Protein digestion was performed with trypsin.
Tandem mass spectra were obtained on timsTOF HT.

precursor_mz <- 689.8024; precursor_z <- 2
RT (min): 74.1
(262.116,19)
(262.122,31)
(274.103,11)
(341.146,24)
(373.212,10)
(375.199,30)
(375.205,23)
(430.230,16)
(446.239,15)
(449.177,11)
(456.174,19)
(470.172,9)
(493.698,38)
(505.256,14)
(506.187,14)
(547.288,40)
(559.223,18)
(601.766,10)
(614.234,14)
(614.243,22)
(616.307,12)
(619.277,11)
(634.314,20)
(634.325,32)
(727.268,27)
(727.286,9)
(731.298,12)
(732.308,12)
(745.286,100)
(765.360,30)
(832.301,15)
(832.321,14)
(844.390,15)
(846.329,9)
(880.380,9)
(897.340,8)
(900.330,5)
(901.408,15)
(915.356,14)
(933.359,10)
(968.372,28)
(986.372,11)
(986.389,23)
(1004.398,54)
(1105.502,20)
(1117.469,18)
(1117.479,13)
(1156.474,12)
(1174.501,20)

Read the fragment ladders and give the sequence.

The precursor appears at m/z 689.8024 with charge 2+; its neutral mass is 1377.590 Da.

y series | from C-terminus | start H2O + H+ (19.018):
y2 262.116: +243.098 = tentatively D + Q, or E + N, or G + W, order unknown
y3 375.205: +113.089 = L/I
y4 446.239: +71.034 = A
y5 547.288: +101.049 = T
y6 634.325: +87.037 = S
y7 765.360: +131.035 = M
y8 880.380: +115.020 = D
y10 1105.502: +225.122 = tentatively P + Q, order unknown
Interval from the last y ion to the full peptide (MH+): 273.10 = tentatively C(+57.02) + L/I, or S + W, order unknown

b series (read from the N-terminus; start 1.007, a proton):
b? 274.103: +273.096 = tentatively C(+57.02) + L/I, or S + W, order unknown
b? 614.243: +340.140 = a gap that this step does not resolve
b? 745.286: +131.043 = M
b? 832.321: +87.035 = S
b? 933.359: +101.038 = T
b? 1004.398: +71.039 = A
b? 1117.479: +113.081 = L/I
b? 1174.501: +57.022 = G
Going from the last b ion to the whole peptide (MH+ minus water): 186.09 = W

These steps get as far as {273.096}{225.122}DMSTALGW, leaving the gaps open. L = Leu or Ile.

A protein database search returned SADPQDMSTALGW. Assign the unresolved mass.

273.096 Da is SAD, whose residues add up to 273.096.
225.122 Da is PQ, whose residues add up to 225.111.
Whole peptide: calculated 1377.587 Da, measured 1377.590.

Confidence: 99%
Marked peaks: 262.12 -> y(2) | 274.10 -> b(3) | 341.15 -> internal DPQ | 375.21 -> y(3) | 446.24 -> y(4) | 456.17 -> internal DPQD | 547.29 -> y(5) | 614.24 -> b(6) | 616.31 -> y(6)-H2O | 634.33 -> y(6) | 727.27 -> b(7)-H2O | 745.29 -> b(7) | 765.36 -> y(7) | 832.32 -> b(8) | 880.38 -> y(8) | 915.36 -> b(9)-H2O | 933.36 -> b(9) | 986.39 -> b(10)-H2O | 1004.40 -> b(10) | 1105.50 -> y(10) | 1117.48 -> b(11) | 1156.47 -> b(12)-H2O | 1174.50 -> b(12)